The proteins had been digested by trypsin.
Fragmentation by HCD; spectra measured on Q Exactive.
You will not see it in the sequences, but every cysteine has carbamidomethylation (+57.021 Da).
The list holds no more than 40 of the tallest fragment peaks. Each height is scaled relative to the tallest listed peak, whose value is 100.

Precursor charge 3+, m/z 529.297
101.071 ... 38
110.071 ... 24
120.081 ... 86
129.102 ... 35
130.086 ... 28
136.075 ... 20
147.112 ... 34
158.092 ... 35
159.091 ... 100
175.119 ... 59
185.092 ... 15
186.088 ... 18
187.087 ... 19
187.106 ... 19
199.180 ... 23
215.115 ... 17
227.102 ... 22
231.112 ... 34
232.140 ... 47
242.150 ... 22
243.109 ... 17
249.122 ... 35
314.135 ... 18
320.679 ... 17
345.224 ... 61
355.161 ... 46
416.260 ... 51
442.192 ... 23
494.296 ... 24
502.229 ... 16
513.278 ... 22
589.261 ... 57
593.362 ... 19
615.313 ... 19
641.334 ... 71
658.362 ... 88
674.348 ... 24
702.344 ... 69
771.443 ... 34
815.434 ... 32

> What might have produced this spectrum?
#1 SPEQFIIIQNALGR (prob. 0.99)

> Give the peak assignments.
y6 at 658.362 | imm(F) at 120.081 | y6-17 at 641.334 | b6 at 702.344 | y3 at 345.224 | y1 at 175.119 | b5 at 589.261 | y4 at 416.260 | y2 at 232.140 | int PEQ at 355.161 | imm(Q) at 101.071 | y1-17 at 158.092 | y7 at 771.443 | b7 at 815.434 | a6 at 674.348 | b4 at 442.192 | y5-17 at 513.278 | int IQ at 242.150 | int PE at 227.102 | int PEQFI at 615.313 | int NA at 186.088 | b3 at 314.135 | y2-17 at 215.115 | int QN at 243.109 | int PEQF at 502.229 | b2 at 185.092